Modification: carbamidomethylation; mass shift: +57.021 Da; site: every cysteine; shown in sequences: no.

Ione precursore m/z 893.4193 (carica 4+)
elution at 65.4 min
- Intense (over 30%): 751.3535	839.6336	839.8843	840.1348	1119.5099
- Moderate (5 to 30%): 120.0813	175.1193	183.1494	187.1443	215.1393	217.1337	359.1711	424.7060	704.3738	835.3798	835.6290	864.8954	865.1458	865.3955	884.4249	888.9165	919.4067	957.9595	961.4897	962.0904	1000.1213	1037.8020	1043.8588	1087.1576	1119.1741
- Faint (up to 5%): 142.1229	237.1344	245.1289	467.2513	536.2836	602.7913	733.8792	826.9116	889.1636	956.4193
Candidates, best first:
1. ITPFNLQEEMEEGHFDADGNYFLNRDAQIR at M+1 - 85%
2. none of these - 15%
Modifications: none
Calculated mass: 3568.6317 Da
Share of listed intensity explained: 72%
Cleavages seen: 10 of 29
Protein match: CD2 antigen cytoplasmic tail-binding protein 2 (CD2BP2, O95400)
Residues: 87-116
Species: Homo sapiens
Precursor neutral mass: 3569.648 Da (M+1 peak)
Residues whose order the peaks leave open: P3-F4, N5-L6, E8-H14, A17-D18, G19-I29
Peaks accounted for: imm. F 120.0813; y1 175.1193; a2 187.1443; b2 215.1393; internal PFN 359.1711; y12^2+ 733.8792; y14^2+ 826.9116; y28^4+ 839.6336; y28^4+ iso1 839.8843; y28^4+ iso2 840.1348; y29^4+ 864.8954; y29^4+ iso1 865.1458; y29^4+ iso2 865.3955; y15^2+ 884.4249; parent-17^4+ 888.9165; parent-17^4+ iso1 889.1636; y23^3+ 919.4067; y16^2+ 957.9595; y24^3+ 962.0904; y26^3+ 1037.8020; y28^3+ 1119.1741; y28^3+ iso1 1119.5099

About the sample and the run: Source organism: Homo sapiens. The sample: strain: U2OS; material: cells; method: Q Exactive HF; fraction: F4. Digested with trypsin. Acquired with HCD fragmentation.